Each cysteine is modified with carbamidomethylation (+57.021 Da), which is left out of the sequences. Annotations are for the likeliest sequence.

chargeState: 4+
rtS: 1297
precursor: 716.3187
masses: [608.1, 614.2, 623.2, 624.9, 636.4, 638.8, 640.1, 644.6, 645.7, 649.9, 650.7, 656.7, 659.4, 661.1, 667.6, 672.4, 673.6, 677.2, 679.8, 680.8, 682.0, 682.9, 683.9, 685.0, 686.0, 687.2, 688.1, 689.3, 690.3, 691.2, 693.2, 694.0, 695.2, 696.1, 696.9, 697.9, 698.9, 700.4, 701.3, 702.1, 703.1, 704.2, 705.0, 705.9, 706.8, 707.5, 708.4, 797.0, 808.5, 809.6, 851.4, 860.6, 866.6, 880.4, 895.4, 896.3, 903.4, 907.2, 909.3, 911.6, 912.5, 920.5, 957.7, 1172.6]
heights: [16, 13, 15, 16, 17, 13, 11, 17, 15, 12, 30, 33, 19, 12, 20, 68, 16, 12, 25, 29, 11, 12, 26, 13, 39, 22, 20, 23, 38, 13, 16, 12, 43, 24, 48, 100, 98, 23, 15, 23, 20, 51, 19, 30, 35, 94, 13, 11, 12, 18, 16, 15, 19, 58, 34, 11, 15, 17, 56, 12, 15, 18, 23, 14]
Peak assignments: {"y5+": 608.1, "y6+": 695.2, "y7+": 808.5, "y8+": 895.4, "y16++": 907.2, "y17++": 957.7, "y23+++": 880.4, "y24+++": 909.3, "b16++": 920.5, "b17+++": 656.7, "b18+++": 686.0, "y12++ or y6-H2O+": 677.2, "y6+ M+1": 696.1, "y8+ M+1": 896.3}
Candidate: HSSYSCQVTHEGHTVEKSLSRADCS - 99%
Elemental formula: C115H180N38O44S2
Precursor mass error: -0.0 ppm
Backbone bonds with an ion: 9 of 24
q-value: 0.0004
Measured neutral mass: 2861.246 Da
Residues whose order the peaks leave open: S3-V8, H10-E16, R21-S25

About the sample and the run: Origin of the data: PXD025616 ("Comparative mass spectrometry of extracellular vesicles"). The study covers Homo sapiens and Mus musculus. ITGAV immunoprecipitation with biotinylated antibody and streptavidin magnetic beads; SDS-PAGE in-gel trypsin digestion; nanoLC C18 120 min gradient; Orbitrap Fusion positive-mode DDA, FT MS1 and ion-trap CID MS2. Sample conditions: treatment: ITGAV immunoprecipitation; extract: anti-ITGAV pull-down with streptavidin magnetic beads. The peptides result from digestion with trypsin. Run on Orbitrap Fusion Lumos, fragmented with CID. Fragment masses are of low resolution, good to about 0.5 m/z.